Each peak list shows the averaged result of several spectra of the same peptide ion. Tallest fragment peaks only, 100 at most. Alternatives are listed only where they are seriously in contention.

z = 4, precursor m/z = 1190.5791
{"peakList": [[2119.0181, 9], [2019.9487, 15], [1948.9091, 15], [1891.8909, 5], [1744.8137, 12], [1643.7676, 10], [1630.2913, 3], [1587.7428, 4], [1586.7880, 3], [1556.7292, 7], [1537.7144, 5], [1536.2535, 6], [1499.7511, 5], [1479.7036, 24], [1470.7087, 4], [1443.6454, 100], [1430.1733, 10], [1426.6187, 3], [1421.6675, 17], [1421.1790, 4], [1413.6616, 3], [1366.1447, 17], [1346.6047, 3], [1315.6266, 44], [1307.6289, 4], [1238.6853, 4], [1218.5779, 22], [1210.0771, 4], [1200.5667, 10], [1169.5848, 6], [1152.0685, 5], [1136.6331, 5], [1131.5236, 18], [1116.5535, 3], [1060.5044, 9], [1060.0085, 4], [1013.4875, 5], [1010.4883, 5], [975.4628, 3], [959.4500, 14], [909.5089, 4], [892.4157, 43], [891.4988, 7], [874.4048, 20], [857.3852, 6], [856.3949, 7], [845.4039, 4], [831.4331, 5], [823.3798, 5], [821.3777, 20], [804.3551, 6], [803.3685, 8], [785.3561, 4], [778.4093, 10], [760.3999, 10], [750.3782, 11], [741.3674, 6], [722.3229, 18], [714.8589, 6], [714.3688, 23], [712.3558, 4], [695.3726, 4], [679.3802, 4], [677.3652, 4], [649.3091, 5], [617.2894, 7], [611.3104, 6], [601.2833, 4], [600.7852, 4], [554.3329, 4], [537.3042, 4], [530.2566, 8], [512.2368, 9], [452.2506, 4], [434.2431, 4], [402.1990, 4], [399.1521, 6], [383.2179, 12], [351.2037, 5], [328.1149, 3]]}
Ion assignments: 383.2179 (y3 +HAR), 714.3688 (y6 +PAY), 845.4039 (y7 +M), 959.4500 (y8 +N), 1346.6047 (y12), 1443.6454 (y13 +P), 722.3229 (y13 2+), 1556.7292 (y14 +I), 1643.7676 (y15 +S), 1744.8137 (y16 +T), 1891.8909 (y17 +F), 1948.9091 (y18 +G), 2019.9487 (y19 +A), 1010.4883 (y19 2+), 2119.0181 (y20 +V), 1060.0085 (y20 2+), 1116.5535 (y21 2+ +I), 1152.0685 (y22 2+ +A), 1366.1447 (y26 2+), 402.1990 (b4), 530.2566 (b5 +Q), 617.2894 (b6 +S), 821.3777 (b8 +GF), 892.4157 (b9 +A), 1060.5044 (b11 +PA), 1218.5779 (b13 +AS), 1315.6266 (b14 +P), 1499.7511 (b16 +LA), 1586.7880 (b17 +S), 1426.6187 (y13-NH3), 1421.6675 (y27-H2O 2+), 512.2368 (b5-H2O), 803.3685 (b8-H2O), 804.3551 (b8-NH3), 874.4048 (b9-H2O), 1200.5667 (b13-H2O), 328.1149 (internal PDD), 399.1521 (internal PDDA), 537.3042 (internal PAASPL), 611.3104 (internal PDDAIV)
Best hit: ATTQQSGFAPAASPLASTIVQ[+0.9840]TPDDAIVAGFTSIPSQGDNMPAYHAR [99%]
Monoisotopic mass: 4758.2872 Da
Intensity explained: 69%
Source protein: Putative carboxymethylenebutenolidase (ysgA, P56262)
Species: Escherichia coli

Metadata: The specimen is from Escherichia coli. Which fragmentation method? HCD.